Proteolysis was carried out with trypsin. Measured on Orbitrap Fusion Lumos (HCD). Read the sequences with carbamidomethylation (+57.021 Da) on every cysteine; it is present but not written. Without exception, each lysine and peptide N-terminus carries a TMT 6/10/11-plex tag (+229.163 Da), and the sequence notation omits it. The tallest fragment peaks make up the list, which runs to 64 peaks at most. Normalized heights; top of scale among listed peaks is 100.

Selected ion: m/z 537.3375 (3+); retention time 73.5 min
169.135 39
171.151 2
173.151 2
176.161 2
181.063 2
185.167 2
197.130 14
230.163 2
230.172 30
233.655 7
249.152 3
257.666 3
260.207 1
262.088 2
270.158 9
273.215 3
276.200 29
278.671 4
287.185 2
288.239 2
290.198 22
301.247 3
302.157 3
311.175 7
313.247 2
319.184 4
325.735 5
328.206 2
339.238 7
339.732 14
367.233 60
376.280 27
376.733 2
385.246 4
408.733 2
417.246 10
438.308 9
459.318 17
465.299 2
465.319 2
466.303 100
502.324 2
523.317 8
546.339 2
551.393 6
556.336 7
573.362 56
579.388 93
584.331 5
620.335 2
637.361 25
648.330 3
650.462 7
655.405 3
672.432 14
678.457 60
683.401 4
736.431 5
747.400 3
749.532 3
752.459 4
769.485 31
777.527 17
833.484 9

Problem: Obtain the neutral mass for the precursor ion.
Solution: Mass (neutral) 1608.991 Da, computed as (m/z − 1.00728) × 3.

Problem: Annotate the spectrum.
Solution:
376.280 y1
523.317 y2
637.361 y3
319.184 y3^2+
736.431 y4
833.484 y5
417.246 y5^2+
367.233 b1
466.303 b2
233.655 b2^2+
579.388 b3
290.198 b3^2+
678.457 b4
339.732 b4^2+
777.527 b5
459.318 y2-CH4SO
573.362 y3-CH4SO
620.335 y3-NH3
287.185 y3-CH4SO^2+
672.432 y4-CH4SO
769.485 y5-CH4SO
385.246 y5-CH4SO^2+
408.733 y5-NH3^2+
339.238 a1
438.308 a2
551.393 a3
650.462 a4
749.532 a5
169.135 int. VP-CO
197.130 int. VP
262.088 int. NM[+15.9949]
311.175 int. PVN
230.172 intact tag

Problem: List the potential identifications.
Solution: HVIVVPVNM[+15.9949]K
Certainty: 0.99
Runners-up: none

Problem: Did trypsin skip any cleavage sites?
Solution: Count: 0.